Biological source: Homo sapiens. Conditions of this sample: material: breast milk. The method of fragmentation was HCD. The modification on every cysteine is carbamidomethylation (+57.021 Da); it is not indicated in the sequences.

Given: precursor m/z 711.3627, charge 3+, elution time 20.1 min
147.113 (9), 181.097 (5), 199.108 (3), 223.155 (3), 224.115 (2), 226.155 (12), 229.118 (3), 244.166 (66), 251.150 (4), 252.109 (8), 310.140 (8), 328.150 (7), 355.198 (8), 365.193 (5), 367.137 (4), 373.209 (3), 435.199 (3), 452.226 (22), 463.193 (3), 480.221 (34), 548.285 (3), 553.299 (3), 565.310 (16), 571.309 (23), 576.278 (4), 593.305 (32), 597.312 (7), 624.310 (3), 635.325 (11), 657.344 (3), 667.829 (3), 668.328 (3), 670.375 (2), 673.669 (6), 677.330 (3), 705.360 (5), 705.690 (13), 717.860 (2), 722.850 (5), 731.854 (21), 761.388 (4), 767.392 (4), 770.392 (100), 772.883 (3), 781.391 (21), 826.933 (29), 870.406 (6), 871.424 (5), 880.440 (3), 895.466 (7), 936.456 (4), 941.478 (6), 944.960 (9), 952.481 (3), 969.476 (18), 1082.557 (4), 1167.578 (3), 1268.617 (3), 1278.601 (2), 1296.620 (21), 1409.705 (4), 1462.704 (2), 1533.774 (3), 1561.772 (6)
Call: LDNHIPERAGSGSQVPTEPK
Certainty: 99%
Other possibilities: -
Bonds covered: 13 of 19 | Source protein: Syndecan-4 (SDC4, P31431) | Location: 85-104 | Protein's organism: Homo sapiens
Labelled peaks: y1 147.113; internal PT-H2O 181.097; internal PT 199.108; internal HI-CO 223.155; internal NH-CO 224.115; y2-H2O 226.155; b2 229.118; y2 244.166; internal HI 251.150; internal NH 252.109; internal PTE-H2O 310.140; internal PTE 328.150; y3-H2O 355.198; internal NHI 365.193; internal DNH 367.137; y3 373.209; a4 452.226; b4-NH3 463.193; b4 480.221; y5-H2O 553.299; a5 565.310; y5 571.309; b5-NH3 576.278; b5 593.305; y17+++ 597.312; b12++ 624.310; y18+++ 635.325; y13++ 657.344; b13++ 667.829; b13++ iso1 668.328; y6 670.375; y19+++ 673.669; parent-H2O+++ 705.360; parent-NH3+++ 705.690; b14-H2O++ 722.850; b14++ 731.854; y15-H2O++ 761.388; y15++ 770.392; b15-NH3++ 772.883; b15++ 781.391; y16++ 826.933; b17++ 880.440; y17++ 895.466; b18-NH3++ 936.456; b18++ 944.960; y18++ 952.481; b14 1462.704; a15 1533.774; b15 1561.772